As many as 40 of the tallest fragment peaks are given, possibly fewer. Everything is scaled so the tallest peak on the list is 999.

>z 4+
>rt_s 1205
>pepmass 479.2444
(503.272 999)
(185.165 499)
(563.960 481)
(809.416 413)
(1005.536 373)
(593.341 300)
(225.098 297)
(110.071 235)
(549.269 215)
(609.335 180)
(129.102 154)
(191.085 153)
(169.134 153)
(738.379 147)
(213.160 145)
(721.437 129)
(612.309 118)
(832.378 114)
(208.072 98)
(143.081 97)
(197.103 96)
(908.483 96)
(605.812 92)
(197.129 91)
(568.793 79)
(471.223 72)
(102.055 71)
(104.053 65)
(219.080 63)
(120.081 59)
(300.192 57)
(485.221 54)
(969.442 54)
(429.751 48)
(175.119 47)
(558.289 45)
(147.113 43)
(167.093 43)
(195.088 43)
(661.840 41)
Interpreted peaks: 104.053 is immonium M; 110.071 is immonium H; 120.081 is immonium F; 175.119 is y1; 197.103 is a2; 225.098 is b2; 429.751 is y7^2+; 563.960 is y14^3+; 593.341 is y5; 661.840 is y11^2+; 721.437 is y6
Rank 1: SHPNRDAMFHKLSAFR - probable, 90%
Molecular formula: C84H128N28O22S; Error: +0.3 ppm; Bonds covered: 6 of 15; From protein: Fucosyltransferase C-terminal domain-containing protein (Amuc_0760, B2UQ61); Location: 138-153; Species: Akkermansia muciniphila; Precursor neutral mass: 1912.948 Da; Order not fixed by the main ion series: S1-H2, P3-R5, D6-F9, L12-F15
Probably co-isolated: LVSMPVAEGGYGKK/3 at m/z 479.26, with 147.113 is y1; 213.160 is b2; 300.192 is b3; 609.335 is y6; 738.379 is y7; 809.416 is y8; 908.483 is y9; 1005.536 is y10

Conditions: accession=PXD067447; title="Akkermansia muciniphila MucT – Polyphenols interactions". Source species: Akkermansia muciniphila ATCC BAA-835. The enzyme used for digestion was trypsin. Peptides were fragmented with HCD and the spectra were recorded on Orbitrap Exploris 480.